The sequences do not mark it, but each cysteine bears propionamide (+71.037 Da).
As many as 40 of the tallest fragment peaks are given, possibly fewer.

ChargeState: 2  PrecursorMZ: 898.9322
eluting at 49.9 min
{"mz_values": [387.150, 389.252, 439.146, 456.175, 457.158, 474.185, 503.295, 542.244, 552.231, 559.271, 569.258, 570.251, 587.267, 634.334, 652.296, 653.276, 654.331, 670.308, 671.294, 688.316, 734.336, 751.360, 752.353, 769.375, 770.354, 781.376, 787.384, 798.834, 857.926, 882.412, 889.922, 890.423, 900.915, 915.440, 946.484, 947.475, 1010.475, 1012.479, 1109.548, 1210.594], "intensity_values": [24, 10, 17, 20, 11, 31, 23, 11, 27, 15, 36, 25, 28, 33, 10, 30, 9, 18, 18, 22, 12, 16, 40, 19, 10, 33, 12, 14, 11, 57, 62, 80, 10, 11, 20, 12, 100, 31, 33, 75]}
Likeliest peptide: QEESITVQTM(+15.99)MNTLR
Confidence in the match: fairly confident, 95%
Precursor mass error: +3.0 ppm; Bond coverage: 10 of 14; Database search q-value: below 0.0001; Organism: Homo sapiens; Precursor neutral mass: 1795.850 Da
Peak assignments: y8 1010.475, p-17^2 890.423, y10 1210.594, p-18^2 889.922, y7 882.412, b5-18 569.258, y9 1109.548, y6 781.376, y5 634.334, b4 474.185, b5 587.267, b3 387.150, y4 503.295, b6 688.316, b4-18 456.175, y8-64 946.484, b7-18 769.375, b6-18 670.308, b6-17 671.294, a5 559.271, b7 787.384, b4-17 457.158, b8 915.440, b7-17 770.354, y3 389.252

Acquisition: Sample source (organism): Homo sapiens. Sample details: material: cerebral cortex; clinical group: chronic traumatic encephalopathy; extract: sarkosyl-insoluble fraction. The protein sample was treated with trypsin for digestion. Tandem mass spectra were obtained on timsTOF Pro.